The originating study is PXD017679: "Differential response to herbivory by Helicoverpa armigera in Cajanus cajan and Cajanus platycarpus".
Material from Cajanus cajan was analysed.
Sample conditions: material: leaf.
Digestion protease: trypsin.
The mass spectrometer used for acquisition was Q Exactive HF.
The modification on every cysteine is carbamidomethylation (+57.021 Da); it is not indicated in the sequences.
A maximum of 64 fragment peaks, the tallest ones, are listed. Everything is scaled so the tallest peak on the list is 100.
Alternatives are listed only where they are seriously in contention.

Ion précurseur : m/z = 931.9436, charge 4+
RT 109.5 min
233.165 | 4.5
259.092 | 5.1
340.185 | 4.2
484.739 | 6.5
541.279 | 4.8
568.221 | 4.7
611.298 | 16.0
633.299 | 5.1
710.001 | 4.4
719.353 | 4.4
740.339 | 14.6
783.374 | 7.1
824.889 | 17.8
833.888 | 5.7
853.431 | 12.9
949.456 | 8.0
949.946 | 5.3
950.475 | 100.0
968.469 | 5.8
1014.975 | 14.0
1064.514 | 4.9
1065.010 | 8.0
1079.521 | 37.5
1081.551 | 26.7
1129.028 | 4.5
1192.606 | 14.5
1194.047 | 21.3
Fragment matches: 611.298 is y4, 740.339 is y5 +E, 950.475 is y7 +PL, 1079.521 is y8 +E, 1192.606 is y9 +L, 853.431 is b8, 968.469 is b9 +D, 484.739 is b9²⁺, 1081.551 is b10 +I, 541.279 is b10²⁺, 783.374 is b14²⁺, 833.888 is b15²⁺ +T, 1014.975 is b18²⁺ +FTN, 1064.514 is b19²⁺ +V, 710.001 is b19³⁺, 1129.028 is b20²⁺ +E, 824.889 is b15-H2O²⁺, 259.092 is internal EE, 340.185 is internal IPE, 1065.010 is b19²⁺ iso1
Proposed peptide: HLLAHGHSDIPEEETFTNVEEFLEPLELCYR 90%
Modified residues: only the fixed ones
Calculated monoisotopic mass: 3723.7515 Da
Precursor error: -1.7 ppm
Intensity explained: 86%
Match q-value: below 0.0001
Protein's organism: Cajanus cajan
Residues the ladder does not order: H1-S8, P11-E14, F16-N18, E21-F22, P25-L26, L28-R31